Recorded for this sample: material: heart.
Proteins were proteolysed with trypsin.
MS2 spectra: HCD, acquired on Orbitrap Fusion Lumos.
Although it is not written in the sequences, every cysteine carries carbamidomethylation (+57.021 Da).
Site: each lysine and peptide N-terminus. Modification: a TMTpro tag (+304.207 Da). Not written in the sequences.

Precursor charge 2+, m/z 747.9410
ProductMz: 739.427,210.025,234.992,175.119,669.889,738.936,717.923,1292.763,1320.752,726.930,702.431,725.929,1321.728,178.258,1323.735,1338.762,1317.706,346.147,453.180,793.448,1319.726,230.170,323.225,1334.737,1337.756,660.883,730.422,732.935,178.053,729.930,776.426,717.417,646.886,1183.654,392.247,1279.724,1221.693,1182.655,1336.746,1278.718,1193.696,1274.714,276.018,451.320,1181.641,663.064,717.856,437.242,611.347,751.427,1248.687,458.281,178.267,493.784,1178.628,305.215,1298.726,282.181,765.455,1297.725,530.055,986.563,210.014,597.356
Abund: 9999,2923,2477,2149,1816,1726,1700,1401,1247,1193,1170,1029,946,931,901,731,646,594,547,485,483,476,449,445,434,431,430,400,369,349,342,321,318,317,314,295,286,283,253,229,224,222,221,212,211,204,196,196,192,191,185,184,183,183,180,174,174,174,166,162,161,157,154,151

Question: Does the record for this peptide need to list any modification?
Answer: No, there is none to report.

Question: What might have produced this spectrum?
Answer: SSTGRPIAFVR, probability 0.95

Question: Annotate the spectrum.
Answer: 175.119 y(1), 702.431 y(6), 458.281 y(8)^2+, 392.247 b(1), 793.448 b(5), 1221.693 b(9), 611.347 b(9)^2+, 1320.752 b(10), 660.883 b(10)^2+, 776.426 b(5)-17, 437.242 b(6)-17^2+, 986.563 b(7)-17, 493.784 b(7)-17^2+, 765.455 a(5), 1193.696 a(9), 1292.763 a(10), 738.936 precursor-18^2+, 739.427 precursor-17^2+, 282.181 internal PIA, 305.215 whole tag

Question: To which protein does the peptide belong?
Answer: SRA stem-loop-interacting RNA-binding protein, mitochondrial (Slirp, Q9D8T7), residues 14 to 24.

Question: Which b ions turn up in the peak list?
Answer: b1, b5, b9 and b10.

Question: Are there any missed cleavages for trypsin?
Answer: The peptide contains none.

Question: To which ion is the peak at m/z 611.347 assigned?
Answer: m/z: 611.347 | Ion: b(9)^2+ | Description: the first 9 residues (SSTGRPIAF), charge 2+